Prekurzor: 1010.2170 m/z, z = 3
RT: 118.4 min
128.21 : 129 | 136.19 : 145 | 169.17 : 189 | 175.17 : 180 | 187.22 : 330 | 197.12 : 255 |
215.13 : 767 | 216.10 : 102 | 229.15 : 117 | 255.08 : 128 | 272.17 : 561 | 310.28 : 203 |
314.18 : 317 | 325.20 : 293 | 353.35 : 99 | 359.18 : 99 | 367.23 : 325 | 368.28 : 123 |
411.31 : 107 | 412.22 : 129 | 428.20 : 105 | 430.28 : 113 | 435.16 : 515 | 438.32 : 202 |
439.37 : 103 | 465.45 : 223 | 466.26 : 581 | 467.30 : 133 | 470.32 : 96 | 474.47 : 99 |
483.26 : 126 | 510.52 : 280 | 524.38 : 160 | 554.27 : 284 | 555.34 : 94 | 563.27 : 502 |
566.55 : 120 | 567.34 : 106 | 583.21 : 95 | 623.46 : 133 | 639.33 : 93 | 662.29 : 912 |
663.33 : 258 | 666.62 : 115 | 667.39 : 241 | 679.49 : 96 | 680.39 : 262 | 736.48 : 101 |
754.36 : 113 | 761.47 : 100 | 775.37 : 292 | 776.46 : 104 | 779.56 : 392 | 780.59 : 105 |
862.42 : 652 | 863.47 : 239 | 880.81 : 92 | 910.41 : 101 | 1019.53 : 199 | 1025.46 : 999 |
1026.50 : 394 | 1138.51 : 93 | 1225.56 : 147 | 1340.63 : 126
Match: TLVPVLGVPVQSAALSGVDSLYSIVQM(+31.99)PR, probability 90%
Calculated mass: 3027.6315 Da
Error: -0.8 ppm
Explained intensity: 62%
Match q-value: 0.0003
Observed mass: 3027.629 Da
Residues whose order the peaks leave open: T1-L2, V5-L6, P9-A14, L15-V18
Identified fragments: 136.19 immonium Y, 175.17 y1, 187.22 a2, 197.12 b2-H2O, 215.13 b2, 255.08 y2-NH3, 272.17 y2, 314.18 b3, 411.31 b4, 435.16 y3, 563.27 y4, 623.46 b6, 662.29 y5, 663.33 y5 13C, 667.39 b14(2+), 680.39 b7, 761.47 b8-H2O, 775.37 y6, 776.46 y6 13C, 779.56 b8, 780.59 b8 13C, 862.42 y7, 863.47 y7 13C, 1025.46 y8, 1026.50 y8 13C, 1138.51 y9, 1225.56 y10, 1340.63 y11

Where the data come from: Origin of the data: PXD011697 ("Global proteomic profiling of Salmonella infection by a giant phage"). Sample details: organism: Salmonella enterica serovar Typhimurium; material: cells; medium: M9CA medium with glucose. Proteolysis was carried out with trypsin. The instrument was Orbitrap Fusion Lumos. The fragment scans are low resolution (about ±0.5 m/z).